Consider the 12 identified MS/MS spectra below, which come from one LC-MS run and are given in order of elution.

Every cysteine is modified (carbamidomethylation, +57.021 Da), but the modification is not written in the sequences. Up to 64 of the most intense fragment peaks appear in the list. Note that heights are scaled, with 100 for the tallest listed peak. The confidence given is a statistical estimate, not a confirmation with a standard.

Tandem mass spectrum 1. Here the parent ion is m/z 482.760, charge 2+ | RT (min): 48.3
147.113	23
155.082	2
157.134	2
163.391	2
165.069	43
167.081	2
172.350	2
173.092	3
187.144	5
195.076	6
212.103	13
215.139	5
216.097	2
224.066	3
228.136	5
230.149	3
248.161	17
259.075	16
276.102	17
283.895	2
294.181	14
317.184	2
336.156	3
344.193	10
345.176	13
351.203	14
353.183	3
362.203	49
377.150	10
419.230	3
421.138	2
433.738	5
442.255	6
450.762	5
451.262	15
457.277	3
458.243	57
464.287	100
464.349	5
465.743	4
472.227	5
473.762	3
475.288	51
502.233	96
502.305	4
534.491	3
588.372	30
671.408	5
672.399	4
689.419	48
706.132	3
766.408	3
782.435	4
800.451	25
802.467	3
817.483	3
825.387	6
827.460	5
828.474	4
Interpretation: M(ox)QTIINTK
Estimated confidence: very strong
Next best: none
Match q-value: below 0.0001
Fragment matches:
- 147.113: y1
- 248.161: y2
- 362.203: y3
- 475.288: y4
- 588.372: y5
- 689.419: y6
- 817.483: y7
- 276.102: b2
- 377.150: b3
- 230.149: y2-H2O
- 344.193: y3-H2O
- 345.176: y3-NH3
- 457.277: y4-H2O
- 671.408: y6-H2O
- 672.399: y6-NH3
- 800.451: y7-NH3
- 212.103: b2-CH4SO
- 259.075: b2-NH3
- 472.227: b4-H2O
- 450.762: precursor-CH4SO 2+
- 187.144: internal TI-CO
- 215.139: internal TI
- 216.097: internal NT
- 228.136: internal IN

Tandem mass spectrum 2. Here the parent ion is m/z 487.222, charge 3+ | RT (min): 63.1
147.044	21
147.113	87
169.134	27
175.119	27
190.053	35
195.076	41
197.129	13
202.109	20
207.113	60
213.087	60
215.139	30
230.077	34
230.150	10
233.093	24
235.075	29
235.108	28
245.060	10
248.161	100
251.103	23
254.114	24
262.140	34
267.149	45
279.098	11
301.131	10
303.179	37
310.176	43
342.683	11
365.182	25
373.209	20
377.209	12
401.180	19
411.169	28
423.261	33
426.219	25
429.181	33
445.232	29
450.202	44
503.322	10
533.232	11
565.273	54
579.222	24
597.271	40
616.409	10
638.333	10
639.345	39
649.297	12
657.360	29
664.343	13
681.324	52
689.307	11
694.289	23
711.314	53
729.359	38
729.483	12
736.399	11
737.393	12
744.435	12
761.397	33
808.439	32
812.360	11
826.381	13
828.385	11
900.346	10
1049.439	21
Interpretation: YDNLQHYYDTK
Estimated confidence: strong
Next best: none
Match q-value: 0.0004
Fragment matches:
- 147.113: y1
- 248.161: y2
- 826.381: y6
- 279.098: b2
- 230.150: y2-H2O
- 251.103: a2

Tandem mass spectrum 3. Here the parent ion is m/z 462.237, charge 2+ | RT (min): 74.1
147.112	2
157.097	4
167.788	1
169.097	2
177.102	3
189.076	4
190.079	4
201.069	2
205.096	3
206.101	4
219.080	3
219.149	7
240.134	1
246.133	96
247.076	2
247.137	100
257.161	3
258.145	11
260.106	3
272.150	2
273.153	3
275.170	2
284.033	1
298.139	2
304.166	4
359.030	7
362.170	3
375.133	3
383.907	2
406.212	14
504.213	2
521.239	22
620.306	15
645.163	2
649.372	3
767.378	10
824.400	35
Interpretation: VGFVDMQK
Estimated confidence: very strong
Next best: none
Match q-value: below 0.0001
Fragment matches:
- 147.112: y1
- 275.170: y2
- 406.212: y3
- 521.239: y4
- 620.306: y5
- 767.378: y6
- 824.400: y7
- 157.097: b2
- 304.166: b3
- 257.161: y2-H2O
- 258.145: y2-NH3
- 504.213: y4-NH3
- 362.170: internal FVD
- 375.133: internal DMQ

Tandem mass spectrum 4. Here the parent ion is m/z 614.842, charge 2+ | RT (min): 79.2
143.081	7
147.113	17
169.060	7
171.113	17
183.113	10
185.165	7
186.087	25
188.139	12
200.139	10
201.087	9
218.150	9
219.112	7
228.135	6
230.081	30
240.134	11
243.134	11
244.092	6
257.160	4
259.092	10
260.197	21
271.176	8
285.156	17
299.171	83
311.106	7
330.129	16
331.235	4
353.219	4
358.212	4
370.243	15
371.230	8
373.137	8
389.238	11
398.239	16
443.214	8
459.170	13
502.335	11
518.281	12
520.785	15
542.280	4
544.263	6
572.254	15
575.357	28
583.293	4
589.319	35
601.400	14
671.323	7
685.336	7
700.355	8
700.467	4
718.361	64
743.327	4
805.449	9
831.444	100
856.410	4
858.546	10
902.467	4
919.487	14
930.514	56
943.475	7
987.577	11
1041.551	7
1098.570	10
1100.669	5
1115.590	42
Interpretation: IGQVIEAEEIK
Estimated confidence: very strong
Next best: none
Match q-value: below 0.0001
Fragment matches:
- 147.113: y1
- 260.197: y2
- 389.238: y3
- 518.281: y4
- 589.319: y5
- 718.361: y6
- 831.444: y7
- 930.514: y8
- 1115.590: y10
- 171.113: b2
- 299.171: b3
- 398.239: b4
- 371.230: y3-H2O
- 700.355: y6-H2O
- 1041.551: y9-NH3
- 520.785: y9-H2O 2+
- 1098.570: y10-NH3
- 271.176: a3
- 370.243: a4
- 186.087: internal GQ
- 200.139: internal QV-CO
- 201.087: internal EA
- 228.135: internal QV
- 243.134: internal IE
- 259.092: internal EE
- 285.156: internal GQV
- 330.129: internal EAE
- 443.214: internal IEAE
- 459.170: internal EAEE

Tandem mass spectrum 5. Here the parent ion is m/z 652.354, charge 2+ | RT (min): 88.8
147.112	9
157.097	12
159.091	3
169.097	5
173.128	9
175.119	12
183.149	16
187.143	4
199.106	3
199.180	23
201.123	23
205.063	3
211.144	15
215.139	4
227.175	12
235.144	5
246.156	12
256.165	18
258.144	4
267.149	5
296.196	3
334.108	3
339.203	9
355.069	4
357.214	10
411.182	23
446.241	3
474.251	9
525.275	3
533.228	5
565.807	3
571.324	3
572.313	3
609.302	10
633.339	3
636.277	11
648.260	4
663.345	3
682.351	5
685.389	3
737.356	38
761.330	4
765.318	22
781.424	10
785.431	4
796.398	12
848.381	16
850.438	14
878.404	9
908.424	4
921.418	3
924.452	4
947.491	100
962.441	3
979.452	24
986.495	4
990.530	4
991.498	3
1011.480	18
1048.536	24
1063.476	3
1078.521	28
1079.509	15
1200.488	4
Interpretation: GVVTPIGAYAEAR
Estimated confidence: very strong
Next best: none
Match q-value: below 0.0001
Fragment matches:
- 175.119: y1
- 246.156: y2
- 446.241: y4
- 609.302: y5
- 737.356: y7
- 850.438: y8
- 947.491: y9
- 474.251: y9 2+
- 1048.536: y10
- 157.097: b2
- 256.165: b3
- 357.214: b4
- 339.203: b4-H2O

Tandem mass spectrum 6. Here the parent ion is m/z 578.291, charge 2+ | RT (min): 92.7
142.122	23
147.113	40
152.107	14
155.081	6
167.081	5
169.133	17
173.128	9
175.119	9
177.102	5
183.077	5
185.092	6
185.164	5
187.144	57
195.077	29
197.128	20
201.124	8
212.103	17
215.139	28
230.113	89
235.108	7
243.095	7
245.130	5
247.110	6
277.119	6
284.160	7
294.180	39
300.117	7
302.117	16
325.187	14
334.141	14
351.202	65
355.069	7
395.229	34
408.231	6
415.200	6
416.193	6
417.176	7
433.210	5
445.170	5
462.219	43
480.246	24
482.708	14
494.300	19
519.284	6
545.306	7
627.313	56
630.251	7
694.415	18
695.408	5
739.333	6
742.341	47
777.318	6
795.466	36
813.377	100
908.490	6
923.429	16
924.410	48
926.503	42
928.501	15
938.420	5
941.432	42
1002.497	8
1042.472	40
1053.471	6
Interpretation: LTQADFEGFK
Estimated confidence: very strong
Next best: none
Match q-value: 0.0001
Fragment matches:
- 147.113: y1
- 294.180: y2
- 351.202: y3
- 480.246: y4
- 627.313: y5
- 742.341: y6
- 813.377: y7
- 941.432: y8
- 1042.472: y9
- 215.139: b2
- 923.429: y8-H2O
- 924.410: y8-NH3
- 462.219: y8-H2O 2+
- 197.128: b2-H2O
- 325.187: b3-H2O
- 187.144: a2
- 277.119: internal FE
- 334.141: internal ADF
Probably co-isolated: TQMTSIVTFK/2 at m/z 578.31, with b2 230.113, y3 395.229, y4 494.300, y6 694.415, y7 795.466, y8 926.503

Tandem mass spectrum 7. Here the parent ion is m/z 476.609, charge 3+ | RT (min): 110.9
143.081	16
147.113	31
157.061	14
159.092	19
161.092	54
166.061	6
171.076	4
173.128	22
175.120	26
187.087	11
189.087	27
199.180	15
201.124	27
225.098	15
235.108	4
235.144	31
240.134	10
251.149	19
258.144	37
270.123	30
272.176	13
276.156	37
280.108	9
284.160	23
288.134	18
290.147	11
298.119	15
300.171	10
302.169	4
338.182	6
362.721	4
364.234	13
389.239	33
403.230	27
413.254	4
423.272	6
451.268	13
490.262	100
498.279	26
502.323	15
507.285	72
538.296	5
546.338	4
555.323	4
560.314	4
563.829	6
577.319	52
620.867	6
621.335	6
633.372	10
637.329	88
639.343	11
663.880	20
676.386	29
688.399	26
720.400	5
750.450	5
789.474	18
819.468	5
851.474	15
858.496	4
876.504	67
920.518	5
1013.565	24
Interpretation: TSLIHSLVSTLEK
Estimated confidence: very strong
Next best: none
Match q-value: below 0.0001
Fragment matches:
- 147.113: y1
- 276.156: y2
- 389.239: y3
- 577.319: y5
- 676.386: y6
- 789.474: y7
- 876.504: y8
- 1013.565: y9
- 507.285: y9 2+
- 563.829: y10 2+
- 663.880: y12 2+
- 189.087: b2
- 302.169: b3
- 639.343: b6
- 258.144: y2-H2O
- 858.496: y8-H2O
- 498.279: y9-H2O 2+
- 171.076: b2-H2O
- 284.160: b3-H2O
- 621.335: b6-H2O
- 920.518: b9-H2O
- 161.092: a2
- 173.128: internal SL-CO
- 201.124: internal SL
- 225.098: internal HS
- 251.149: internal IH
- 338.182: internal IHS
- 364.234: internal LIH
- 451.268: internal SLIH

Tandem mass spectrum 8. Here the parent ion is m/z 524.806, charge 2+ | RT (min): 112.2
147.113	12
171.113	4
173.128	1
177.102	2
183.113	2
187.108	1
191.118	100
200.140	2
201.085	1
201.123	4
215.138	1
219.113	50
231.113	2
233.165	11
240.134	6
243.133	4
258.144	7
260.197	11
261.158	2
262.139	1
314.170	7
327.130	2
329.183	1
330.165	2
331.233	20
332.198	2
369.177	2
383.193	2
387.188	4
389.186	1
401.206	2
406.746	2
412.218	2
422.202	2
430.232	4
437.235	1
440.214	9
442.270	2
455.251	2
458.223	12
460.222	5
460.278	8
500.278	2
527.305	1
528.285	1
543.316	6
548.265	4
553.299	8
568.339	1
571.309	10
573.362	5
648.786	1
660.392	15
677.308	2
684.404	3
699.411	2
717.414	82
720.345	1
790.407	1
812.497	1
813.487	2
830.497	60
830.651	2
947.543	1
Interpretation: AFLGSLEALK
Estimated confidence: very strong
Next best: none
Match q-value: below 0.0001
Fragment matches:
- 147.113: y1
- 260.197: y2
- 331.233: y3
- 460.278: y4
- 573.362: y5
- 660.392: y6
- 717.414: y7
- 830.497: y8
- 219.113: b2
- 332.198: b3
- 442.270: y4-H2O
- 406.746: y8-H2O 2+
- 191.118: a2
- 171.113: internal LG
- 173.128: internal SL-CO
- 183.113: internal SL-H2O
- 201.085: internal EA
- 201.123: internal SL
- 215.138: internal LE-CO
- 233.165: internal FL-CO
- 240.134: internal LGS-H2O
- 243.133: internal LE
- 258.144: internal LGS
- 261.158: internal FL
- 314.170: internal LEA
- 330.165: internal SLE
- 387.188: internal GSLE
- 401.206: internal SLEA

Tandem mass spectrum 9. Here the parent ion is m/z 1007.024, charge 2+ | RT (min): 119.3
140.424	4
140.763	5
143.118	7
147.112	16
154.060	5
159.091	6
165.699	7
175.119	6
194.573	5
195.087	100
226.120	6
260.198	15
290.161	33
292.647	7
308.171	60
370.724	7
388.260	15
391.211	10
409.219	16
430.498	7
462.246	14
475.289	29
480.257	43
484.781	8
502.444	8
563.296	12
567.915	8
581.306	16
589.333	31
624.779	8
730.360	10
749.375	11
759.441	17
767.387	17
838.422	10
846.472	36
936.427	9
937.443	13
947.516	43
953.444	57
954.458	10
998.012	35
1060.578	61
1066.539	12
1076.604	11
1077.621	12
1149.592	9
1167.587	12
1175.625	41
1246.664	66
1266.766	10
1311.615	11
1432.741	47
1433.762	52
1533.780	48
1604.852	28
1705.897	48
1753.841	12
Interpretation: HGITATWADLTSGLNSGAIK
Estimated confidence: very strong
Next best: none
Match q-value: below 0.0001
Fragment matches:
- 147.112: y1
- 260.198: y2
- 388.260: y4
- 475.289: y5
- 589.333: y6
- 759.441: y8
- 846.472: y9
- 947.516: y10
- 1175.625: y12
- 1246.664: y13
- 1432.741: y14
- 1533.780: y15
- 1604.852: y16
- 1705.897: y17
- 195.087: b2
- 308.171: b3
- 409.219: b4
- 480.257: b5
- 581.306: b6
- 767.387: b7
- 838.422: b8
- 953.444: b9
- 1066.539: b10
- 1167.587: b11
- 1311.615: b13
- 1753.841: b18
- 290.161: b3-H2O
- 391.211: b4-H2O
- 462.246: b5-H2O
- 563.296: b6-H2O
- 749.375: b7-H2O
- 998.012: precursor-H2O 2+
- 159.091: imm(W)

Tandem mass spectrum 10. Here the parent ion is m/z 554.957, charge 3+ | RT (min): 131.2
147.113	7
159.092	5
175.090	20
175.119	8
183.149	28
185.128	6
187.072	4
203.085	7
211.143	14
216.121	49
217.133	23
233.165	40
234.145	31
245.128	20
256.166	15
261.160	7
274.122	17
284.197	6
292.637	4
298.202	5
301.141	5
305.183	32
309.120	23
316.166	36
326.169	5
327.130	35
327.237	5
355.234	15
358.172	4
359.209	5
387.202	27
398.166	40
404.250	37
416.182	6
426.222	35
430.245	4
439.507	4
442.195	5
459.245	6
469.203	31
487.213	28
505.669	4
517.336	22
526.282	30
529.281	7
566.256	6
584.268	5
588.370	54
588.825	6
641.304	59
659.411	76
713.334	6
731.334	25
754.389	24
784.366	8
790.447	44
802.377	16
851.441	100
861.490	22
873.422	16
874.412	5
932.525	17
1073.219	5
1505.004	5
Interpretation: ESQAAPFAAMAALVASK
Estimated confidence: very strong
Next best: none
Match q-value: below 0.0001
Fragment matches:
- 147.113: y1
- 234.145: y2
- 305.183: y3
- 404.250: y4
- 517.336: y5
- 588.370: y6
- 659.411: y7
- 790.447: y8
- 861.490: y9
- 932.525: y10
- 588.825: y12 2+
- 416.182: b4
- 487.213: b5
- 584.268: b6
- 731.334: b7
- 802.377: b8
- 873.422: b9
- 327.130: b3-H2O
- 398.166: b4-H2O
- 469.203: b5-H2O
- 566.256: b6-H2O
- 713.334: b7-H2O
- 784.366: b8-H2O
- 175.090: internal AM-CO
- 185.128: internal AL
- 203.085: internal AM
- 217.133: internal PF-CO
- 245.128: internal PF
- 256.166: internal AAL
- 274.122: internal AAM
- 284.197: internal ALV
- 316.166: internal APF
- 355.234: internal AALV
- 358.172: internal SQAA
- 387.202: internal AAPF

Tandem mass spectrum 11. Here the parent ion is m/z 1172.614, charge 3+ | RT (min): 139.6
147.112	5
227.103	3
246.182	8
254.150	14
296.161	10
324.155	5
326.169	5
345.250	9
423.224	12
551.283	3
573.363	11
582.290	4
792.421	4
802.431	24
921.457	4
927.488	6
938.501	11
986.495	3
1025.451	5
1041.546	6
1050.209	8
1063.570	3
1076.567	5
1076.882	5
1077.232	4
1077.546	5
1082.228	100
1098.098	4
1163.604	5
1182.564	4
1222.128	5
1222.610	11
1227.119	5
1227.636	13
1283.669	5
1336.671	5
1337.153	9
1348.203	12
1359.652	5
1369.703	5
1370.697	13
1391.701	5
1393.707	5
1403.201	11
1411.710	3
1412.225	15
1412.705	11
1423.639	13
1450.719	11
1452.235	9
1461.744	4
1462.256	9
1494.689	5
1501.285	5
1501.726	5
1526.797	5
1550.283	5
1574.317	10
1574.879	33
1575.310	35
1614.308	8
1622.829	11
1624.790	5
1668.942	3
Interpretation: ASLPPEVQQIEEILDQTVRPGLQGDGGDLDVVK
Estimated confidence: strong
Next best: none
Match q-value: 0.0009
Fragment matches:
- 147.112: y1
- 246.182: y2
- 345.250: y3
- 573.363: y5
- 802.431: y8
- 1369.703: y14
- 927.488: y18 2+
- 1041.546: y20 2+
- 1098.098: y21 2+
- 1227.119: y23 2+
- 1283.669: y24 2+
- 1411.710: y26 2+
- 1574.317: y29 2+
- 1622.829: y30 2+
- 1082.228: y30 3+
- 1063.570: b10
- 1403.201: y26-NH3 2+
- 1452.235: y27-H2O 2+
- 1614.308: y30-NH3 2+
- 254.150: b3-H2O
- 324.155: internal PPE
- 326.169: internal PEV
- 423.224: internal PPEV
- 551.283: internal PPEVQ
- 582.290: internal PEVQQ

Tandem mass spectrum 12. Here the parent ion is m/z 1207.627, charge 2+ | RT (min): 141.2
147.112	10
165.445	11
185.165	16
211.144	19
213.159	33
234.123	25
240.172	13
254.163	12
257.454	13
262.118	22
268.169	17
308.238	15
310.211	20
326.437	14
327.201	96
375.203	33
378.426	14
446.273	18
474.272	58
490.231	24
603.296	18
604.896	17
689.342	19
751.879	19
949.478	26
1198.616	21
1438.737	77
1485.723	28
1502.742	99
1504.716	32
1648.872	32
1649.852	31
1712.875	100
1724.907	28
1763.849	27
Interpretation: VINFLDPLPDNNLGAWM(ox)LLDK
Estimated confidence: strong
Next best: none
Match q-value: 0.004
Fragment matches:
- 147.112: y1
- 949.478: y8
- 1502.742: y13
- 751.879: y13 2+
- 1712.875: y15
- 213.159: b2
- 327.201: b3
- 474.272: b4
- 1438.737: y13-CH4SO
- 1485.723: y13-NH3
- 1648.872: y15-CH4SO
- 185.165: a2
- 446.273: a4
- 1198.616: precursor-H2O 2+
- 211.144: internal PL
- 234.123: internal NF-CO
- 262.118: internal NF
- 375.203: internal INF
- 490.231: internal NFLD

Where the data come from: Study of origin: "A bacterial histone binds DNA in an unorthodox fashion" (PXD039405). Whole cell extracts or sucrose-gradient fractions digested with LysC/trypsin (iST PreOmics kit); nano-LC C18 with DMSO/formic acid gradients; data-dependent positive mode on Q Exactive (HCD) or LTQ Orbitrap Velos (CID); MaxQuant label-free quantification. Sample conditions: organism: Bdellovibrio bacteriovorus; material: cells; extract: whole cell extract; method: Q Exactive, HCD, 120 min gradient. Protease for the digest: trypsin. MS2 fragmentation method: HCD.